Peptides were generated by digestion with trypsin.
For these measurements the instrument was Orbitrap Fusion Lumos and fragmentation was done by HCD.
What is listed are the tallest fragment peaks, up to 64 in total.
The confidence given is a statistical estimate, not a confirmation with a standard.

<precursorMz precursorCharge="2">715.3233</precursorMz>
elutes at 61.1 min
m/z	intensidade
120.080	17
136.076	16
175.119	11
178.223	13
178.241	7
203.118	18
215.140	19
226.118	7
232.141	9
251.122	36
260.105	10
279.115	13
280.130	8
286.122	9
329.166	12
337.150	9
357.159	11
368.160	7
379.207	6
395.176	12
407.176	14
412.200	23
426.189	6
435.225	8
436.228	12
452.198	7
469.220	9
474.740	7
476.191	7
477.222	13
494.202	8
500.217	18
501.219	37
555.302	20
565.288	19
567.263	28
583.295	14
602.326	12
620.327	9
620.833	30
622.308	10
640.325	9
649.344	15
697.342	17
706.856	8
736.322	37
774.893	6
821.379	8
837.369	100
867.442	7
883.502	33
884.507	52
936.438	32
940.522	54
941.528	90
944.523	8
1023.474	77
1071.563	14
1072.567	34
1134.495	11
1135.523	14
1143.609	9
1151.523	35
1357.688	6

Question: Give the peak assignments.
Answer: 175.119 y1 +R; 232.141 y2 +G; 736.322 y6; 837.369 y7 +T; 936.438 y8 +V; 1023.474 y9 +S; 1151.523 y10 +Q; 279.115 b2 +FM; 407.176 b3 +Q; 1134.495 y10-NH3; 567.263 y10-H2O++; 251.122 a2; 120.080 immonium F

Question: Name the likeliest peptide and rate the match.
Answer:
- FMQSVTGWNM[+15.9949]GR, 95%
Probable co-eluting peptide: MGPAMGPALGAGIER [z=2] - 286.122 b3; 357.159 b4; 602.326 y6; 883.502 y9; 940.522 y10; 1071.563 y11